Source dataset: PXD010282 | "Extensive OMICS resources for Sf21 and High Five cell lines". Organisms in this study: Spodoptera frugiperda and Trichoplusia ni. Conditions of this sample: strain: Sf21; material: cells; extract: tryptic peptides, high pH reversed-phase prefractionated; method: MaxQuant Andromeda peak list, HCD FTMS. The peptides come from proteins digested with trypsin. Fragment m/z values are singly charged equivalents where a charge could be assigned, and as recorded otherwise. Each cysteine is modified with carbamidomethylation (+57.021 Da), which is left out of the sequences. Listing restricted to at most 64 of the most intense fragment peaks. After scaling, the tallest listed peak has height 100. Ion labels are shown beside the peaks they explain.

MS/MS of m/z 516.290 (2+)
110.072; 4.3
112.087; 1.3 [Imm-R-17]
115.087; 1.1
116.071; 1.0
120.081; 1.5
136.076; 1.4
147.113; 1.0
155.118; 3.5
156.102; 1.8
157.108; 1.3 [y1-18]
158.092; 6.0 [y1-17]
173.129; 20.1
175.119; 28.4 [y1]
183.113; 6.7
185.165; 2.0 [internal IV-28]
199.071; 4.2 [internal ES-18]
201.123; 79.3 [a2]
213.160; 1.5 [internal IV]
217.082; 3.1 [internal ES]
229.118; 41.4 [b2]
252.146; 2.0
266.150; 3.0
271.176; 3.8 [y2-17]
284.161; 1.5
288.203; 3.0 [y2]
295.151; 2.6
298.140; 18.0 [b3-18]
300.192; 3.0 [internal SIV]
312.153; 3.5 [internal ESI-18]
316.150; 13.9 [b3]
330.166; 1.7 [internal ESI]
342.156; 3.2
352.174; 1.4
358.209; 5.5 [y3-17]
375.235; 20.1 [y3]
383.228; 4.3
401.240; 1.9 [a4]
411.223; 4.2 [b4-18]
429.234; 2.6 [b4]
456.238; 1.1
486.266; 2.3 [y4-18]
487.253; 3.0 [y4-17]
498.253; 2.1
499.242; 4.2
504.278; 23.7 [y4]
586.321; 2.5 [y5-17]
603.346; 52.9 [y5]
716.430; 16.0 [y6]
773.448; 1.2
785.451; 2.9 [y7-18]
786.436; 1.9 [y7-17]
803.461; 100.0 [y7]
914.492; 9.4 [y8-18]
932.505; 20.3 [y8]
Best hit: VESIVESLR (confidence 0.99)
PTMs: none
Formula: C44H78N12O16
Calculated monoisotopic mass: 1030.5659 Da
Matched intensity: 88%
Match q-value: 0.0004
Order not fixed by the main ion series: none